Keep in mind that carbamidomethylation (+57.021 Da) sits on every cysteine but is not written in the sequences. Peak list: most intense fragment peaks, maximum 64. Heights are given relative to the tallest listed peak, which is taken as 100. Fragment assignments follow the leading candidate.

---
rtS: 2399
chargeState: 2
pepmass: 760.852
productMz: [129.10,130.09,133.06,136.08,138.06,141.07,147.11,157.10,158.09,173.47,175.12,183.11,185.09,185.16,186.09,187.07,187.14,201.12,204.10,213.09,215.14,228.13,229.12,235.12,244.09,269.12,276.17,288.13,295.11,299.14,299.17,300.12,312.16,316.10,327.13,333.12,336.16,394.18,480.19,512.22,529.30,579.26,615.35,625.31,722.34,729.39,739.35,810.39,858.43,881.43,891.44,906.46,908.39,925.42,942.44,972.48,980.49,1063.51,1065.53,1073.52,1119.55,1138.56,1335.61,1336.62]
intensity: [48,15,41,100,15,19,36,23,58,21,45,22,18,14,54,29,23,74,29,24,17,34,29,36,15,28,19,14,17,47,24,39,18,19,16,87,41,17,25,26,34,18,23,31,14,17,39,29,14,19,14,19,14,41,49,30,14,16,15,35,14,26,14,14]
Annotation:
immonium Y: 136.08
b3: 333.12
a2: 158.09
b2: 186.09
y8: 942.44
y1: 133.06
y8-17: 925.42
int. PHYNLN: 739.35
int. PHYNL: 625.31
y2: 204.10
y2-17: 187.07
b3-64: 269.12
int. PHYN: 512.22
b4: 480.19
int. LNA: 299.17
b3-17: 316.10
b5: 579.26
int. M[Oxidation]FV: 394.18
y11 M+1: 1336.62
y11: 1335.61
What it could be:
#1 NAM[Oxidation]FVPHYNLNAN (very high, 99%)
Modified residues: oxidation on M3
Explained intensity: 41%
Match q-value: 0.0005
Precursor neutral mass: 1519.689 Da
Cleavage: one end was not made by the enzyme

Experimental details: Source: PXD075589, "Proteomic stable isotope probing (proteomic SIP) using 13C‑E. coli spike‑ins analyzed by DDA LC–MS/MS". Experimental condition: organism: mouse gut microbiome with Escherichia coli spike-in; material: feces peptides spiked with E. coli peptides; treatment: 13C-labeled E. coli peptide spike-in; dose: 2 atom% 13C. Proteolysis: trypsin. Instrument: Orbitrap Fusion, HCD.